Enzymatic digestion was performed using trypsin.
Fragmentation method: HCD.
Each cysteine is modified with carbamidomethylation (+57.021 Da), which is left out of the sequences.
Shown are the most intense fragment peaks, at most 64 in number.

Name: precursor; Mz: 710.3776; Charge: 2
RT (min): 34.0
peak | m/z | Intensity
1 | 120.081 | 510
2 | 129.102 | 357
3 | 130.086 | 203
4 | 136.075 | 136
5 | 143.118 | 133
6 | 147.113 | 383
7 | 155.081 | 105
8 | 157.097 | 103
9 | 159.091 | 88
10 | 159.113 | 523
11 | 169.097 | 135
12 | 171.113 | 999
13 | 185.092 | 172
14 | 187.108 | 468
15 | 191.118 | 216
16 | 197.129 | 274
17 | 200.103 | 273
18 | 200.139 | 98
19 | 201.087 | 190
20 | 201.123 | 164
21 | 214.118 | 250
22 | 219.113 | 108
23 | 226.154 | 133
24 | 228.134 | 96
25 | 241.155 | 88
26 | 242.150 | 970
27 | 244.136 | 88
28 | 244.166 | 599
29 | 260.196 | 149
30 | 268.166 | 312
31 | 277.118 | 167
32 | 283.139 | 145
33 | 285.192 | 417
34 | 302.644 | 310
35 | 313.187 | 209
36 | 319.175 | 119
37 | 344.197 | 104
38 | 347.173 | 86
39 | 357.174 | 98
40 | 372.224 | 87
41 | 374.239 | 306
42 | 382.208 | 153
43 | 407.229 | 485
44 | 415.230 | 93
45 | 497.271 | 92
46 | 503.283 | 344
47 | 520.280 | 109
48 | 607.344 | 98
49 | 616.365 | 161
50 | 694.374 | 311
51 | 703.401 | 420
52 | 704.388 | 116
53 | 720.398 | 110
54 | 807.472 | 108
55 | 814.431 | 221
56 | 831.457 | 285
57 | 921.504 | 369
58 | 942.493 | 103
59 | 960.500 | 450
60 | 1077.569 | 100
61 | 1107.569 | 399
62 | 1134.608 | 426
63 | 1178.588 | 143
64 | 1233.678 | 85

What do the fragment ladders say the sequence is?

A precursor at m/z 710.3776 with charge 2+ means a neutral mass of 1418.741 Da.

From a start of water plus a proton (19.018), the y ions read from the C-terminal end:
y1 147.113: +128.095 = K
y2 260.196: +113.083 = L/I
y3 374.239: +114.043 = N
y4 503.283: +129.044 = E
y5 616.365: +113.082 = L/I
y6 703.401: +87.036 = S
y7 831.457: +128.056 = Q
y8 960.500: +129.043 = E
y9 1107.569: +147.069 = F
From the last y ion to the whole peptide (MH+): 312.18 = an open gap

b ladder as read from the N-terminus, with a proton (1.007) as the base:
b2 171.113: +170.106 = possibly A + V, or G + L/I (order not shown)
b3 242.150: +71.037 = A
b4 313.187: +71.037 = A

Result: [170.106]AAFEQSLENLK, incomplete where a mass is shown. Read L as L or I.

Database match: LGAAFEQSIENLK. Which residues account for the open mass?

Gap 170.106 -> LG (170.106)
Its calculated mass is 1418.741 Da, and the precursor gives 1418.741.

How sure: 99%
What each peak is: 120.081: immonium F, 129.102: y1-H2O+, 130.086: y1-NH3+, 143.118: a2+, 147.113: y1+, 171.113: b2+, 191.118: int. AF-CO, 200.103: int. GAA, 200.139: int. NL-CO, 201.123: int. SI, 219.113: int. AF, 228.134: int. NL, 242.150: b3+, 260.196: y2+, 277.118: int. FE, 285.192: a4+, 313.187: b4+, 347.173: int. GAAF, 357.174: int. IEN, 374.239: y3+, 407.229: y7-H2O++, 503.283: y4+, 616.365: y5+, 703.401: y6+, 814.431: y7-NH3+, 831.457: y7+, 942.493: y8-H2O+, 960.500: y8+, 1107.569: y9+
Apparently also in the isolation window: VSVGGVNLSTVYPK [z=2] - 187.108: b2+, 244.166: y2+, 607.344: y5+, 694.374: y6+, 921.504: y8+, 1134.608: y11+, 1233.678: y12+